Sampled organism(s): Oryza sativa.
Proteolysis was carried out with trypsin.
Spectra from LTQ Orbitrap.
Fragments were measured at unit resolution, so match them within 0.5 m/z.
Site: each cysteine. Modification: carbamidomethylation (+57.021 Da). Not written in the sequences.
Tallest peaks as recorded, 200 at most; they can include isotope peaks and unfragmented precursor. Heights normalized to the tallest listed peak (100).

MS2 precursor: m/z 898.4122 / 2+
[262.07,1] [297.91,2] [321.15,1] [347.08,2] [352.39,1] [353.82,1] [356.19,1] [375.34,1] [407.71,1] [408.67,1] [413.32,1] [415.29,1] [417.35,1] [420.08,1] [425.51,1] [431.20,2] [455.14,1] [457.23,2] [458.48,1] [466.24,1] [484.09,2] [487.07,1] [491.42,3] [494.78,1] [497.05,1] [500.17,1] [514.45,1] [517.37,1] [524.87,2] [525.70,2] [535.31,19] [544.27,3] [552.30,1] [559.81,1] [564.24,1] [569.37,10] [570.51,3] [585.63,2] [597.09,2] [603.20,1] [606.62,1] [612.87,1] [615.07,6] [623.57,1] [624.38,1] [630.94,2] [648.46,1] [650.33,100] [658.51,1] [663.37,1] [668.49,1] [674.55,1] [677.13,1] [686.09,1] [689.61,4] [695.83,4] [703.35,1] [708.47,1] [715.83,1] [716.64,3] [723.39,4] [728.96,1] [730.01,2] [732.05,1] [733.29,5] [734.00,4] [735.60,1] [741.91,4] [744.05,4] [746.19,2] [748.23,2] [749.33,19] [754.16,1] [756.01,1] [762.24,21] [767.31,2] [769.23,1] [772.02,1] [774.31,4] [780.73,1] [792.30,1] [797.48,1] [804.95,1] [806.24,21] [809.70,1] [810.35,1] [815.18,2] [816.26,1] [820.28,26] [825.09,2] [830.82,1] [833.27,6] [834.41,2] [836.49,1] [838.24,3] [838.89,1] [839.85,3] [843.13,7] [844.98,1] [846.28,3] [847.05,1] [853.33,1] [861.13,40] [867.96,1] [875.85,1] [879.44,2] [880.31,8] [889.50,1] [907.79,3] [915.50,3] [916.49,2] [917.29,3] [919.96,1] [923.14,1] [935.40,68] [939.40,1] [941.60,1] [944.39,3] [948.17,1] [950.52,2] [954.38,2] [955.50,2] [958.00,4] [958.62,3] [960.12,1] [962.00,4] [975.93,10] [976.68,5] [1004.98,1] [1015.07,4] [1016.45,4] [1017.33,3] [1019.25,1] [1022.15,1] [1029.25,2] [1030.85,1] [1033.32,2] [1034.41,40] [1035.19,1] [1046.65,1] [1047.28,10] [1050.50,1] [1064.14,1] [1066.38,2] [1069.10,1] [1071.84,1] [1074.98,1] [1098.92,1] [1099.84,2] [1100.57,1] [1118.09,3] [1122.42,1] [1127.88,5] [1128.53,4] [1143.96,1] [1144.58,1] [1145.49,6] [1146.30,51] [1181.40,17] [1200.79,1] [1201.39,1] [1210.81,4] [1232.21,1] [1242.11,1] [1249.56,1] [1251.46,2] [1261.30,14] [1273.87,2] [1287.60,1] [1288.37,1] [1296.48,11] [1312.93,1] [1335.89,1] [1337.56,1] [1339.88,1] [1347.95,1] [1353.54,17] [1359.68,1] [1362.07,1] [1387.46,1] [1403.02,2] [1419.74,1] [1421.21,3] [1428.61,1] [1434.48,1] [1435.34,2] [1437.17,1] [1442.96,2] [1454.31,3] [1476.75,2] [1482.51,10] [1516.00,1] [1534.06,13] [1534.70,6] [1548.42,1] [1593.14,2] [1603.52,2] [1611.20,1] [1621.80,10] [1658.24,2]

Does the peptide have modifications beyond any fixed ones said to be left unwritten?
No, none to report.

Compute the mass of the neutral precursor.
By the relation M = (m/z − 1.00728) × 2, M is 1794.810 Da.

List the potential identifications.
AIEEGDFVDAVDCLSR
Confidence: confident, 99%

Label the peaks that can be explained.
535.31 → y(4)
650.33 → y(5)
749.33 → y(6)
820.28 → y(7)
935.40 → y(8)
1034.41 → y(9)
1181.40 → y(10)
1296.48 → y(11)
1353.54 → y(12)
1482.51 → y(13)
741.91 → y(13)++
806.24 → y(14)++
615.07 → b(6)
762.24 → b(7)
861.13 → b(8)
1047.28 → b(10)
1146.30 → b(11)
1261.30 → b(12)
1534.70 → b(14)
1621.80 → b(15)
917.29 → y(8)-H2O
1016.45 → y(9)-H2O
597.09 → b(6)-H2O
1128.53 → b(11)-H2O
1603.52 → b(15)-H2O
833.27 → a(8)

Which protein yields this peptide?
Tetratricopeptide SHNi-TPR domain-containing protein (OsJ_22930, B9FVA3), residues 99 to 114 (not unique: other genes encoding it, 1).

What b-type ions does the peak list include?
b6, b7, b8, b10, b11, b12, b14 and b15.

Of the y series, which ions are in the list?
y4, y5, y6, y7, y8, y9, y10, y11, y12, y13 and y14.

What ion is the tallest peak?
It is y(5) at m/z 650.33: the last 5 residues (DCLSR), charge 1+.